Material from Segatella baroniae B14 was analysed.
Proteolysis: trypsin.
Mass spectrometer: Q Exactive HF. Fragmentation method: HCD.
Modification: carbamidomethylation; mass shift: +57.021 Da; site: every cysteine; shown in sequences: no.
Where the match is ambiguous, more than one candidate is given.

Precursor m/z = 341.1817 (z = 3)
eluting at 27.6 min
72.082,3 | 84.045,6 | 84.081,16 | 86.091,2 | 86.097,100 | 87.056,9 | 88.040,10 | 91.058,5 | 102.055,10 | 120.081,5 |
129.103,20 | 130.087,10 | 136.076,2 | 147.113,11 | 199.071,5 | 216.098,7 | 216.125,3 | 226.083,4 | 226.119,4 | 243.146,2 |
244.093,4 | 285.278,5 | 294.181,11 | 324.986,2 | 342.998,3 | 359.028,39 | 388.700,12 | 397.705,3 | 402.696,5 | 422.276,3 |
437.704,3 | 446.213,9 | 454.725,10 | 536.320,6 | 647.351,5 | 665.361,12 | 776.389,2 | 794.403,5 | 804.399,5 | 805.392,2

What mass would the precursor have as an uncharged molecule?
A neutral mass of 1020.523 Da follows from (m/z − 1.00728) × 3.

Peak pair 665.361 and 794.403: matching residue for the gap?
The residue matching the gap of 129.042 is glutamate (E), residue mass 129.043.

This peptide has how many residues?
It contains 8 residues.

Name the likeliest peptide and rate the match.
INEENKFK
Posterior probability: 0.99

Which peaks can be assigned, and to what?
84.045 = imm E-H2O; 84.081 = imm K-NH3; 86.097 = imm L/I; 87.056 = imm N; 102.055 = imm E; 120.081 = imm F; 129.103 = y1-H2O+; 130.087 = y1-NH3+; 147.113 = y1+; 216.098 = int NE-CO; 226.083 = int NE-H2O; 243.146 = int NK; 244.093 = int NE; 294.181 = y2+; 388.700 = y6-H2O++; 397.705 = y6++; 422.276 = y3+; 446.213 = y7-NH3++; 454.725 = y7++; 536.320 = y4+; 647.351 = y5-H2O+; 665.361 = y5+; 776.389 = y6-H2O+; 794.403 = y6+

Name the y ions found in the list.
y1, y2, y3, y4, y5, y6 and y7.

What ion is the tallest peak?
That's imm L/I at m/z 86.097, in other words the immonium ion of leucine or isoleucine.

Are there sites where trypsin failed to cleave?
The number of missed sites is 1: after K6.